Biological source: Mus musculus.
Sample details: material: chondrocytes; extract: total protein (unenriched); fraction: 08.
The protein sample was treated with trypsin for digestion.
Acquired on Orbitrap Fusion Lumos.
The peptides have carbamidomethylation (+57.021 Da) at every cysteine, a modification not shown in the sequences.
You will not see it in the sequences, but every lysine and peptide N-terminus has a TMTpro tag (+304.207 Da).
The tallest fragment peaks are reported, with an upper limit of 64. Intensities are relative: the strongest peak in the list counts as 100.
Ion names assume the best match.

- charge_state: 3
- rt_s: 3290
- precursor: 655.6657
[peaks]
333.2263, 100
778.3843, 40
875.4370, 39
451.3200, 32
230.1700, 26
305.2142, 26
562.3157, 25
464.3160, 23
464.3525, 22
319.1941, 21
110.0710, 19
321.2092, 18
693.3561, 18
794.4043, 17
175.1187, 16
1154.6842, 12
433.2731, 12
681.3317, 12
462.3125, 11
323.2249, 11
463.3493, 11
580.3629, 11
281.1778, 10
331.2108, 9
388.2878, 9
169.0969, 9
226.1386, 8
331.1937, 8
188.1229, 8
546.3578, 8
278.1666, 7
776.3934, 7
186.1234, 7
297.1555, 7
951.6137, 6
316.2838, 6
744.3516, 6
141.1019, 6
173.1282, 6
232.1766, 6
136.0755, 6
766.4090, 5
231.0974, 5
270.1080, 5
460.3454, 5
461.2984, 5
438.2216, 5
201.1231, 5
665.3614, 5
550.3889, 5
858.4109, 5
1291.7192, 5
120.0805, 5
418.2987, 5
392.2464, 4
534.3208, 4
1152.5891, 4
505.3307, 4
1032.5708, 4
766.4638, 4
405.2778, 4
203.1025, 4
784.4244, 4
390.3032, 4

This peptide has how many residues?
A total of 15 residues.

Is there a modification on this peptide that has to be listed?
The answer is no.

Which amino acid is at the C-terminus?
It is arginine (R).

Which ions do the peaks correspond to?
mz,ion
120.0805,imm F
175.1187,y1
297.1555,internal PAQ
305.2142,cleaved tag
405.2778,a1
433.2731,b1
438.2216,y8^2+
534.3208,a2
562.3157,b2
665.3614,a3
681.3317,y6
693.3561,b3
766.4090,a4
776.3934,b4-18
778.3843,y7
794.4043,b4
858.4109,y8-17
875.4370,y8

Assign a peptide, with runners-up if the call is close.
QEMTPAQPPGSSFQR, probability 99%

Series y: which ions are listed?
y1, y6, y7 and y8.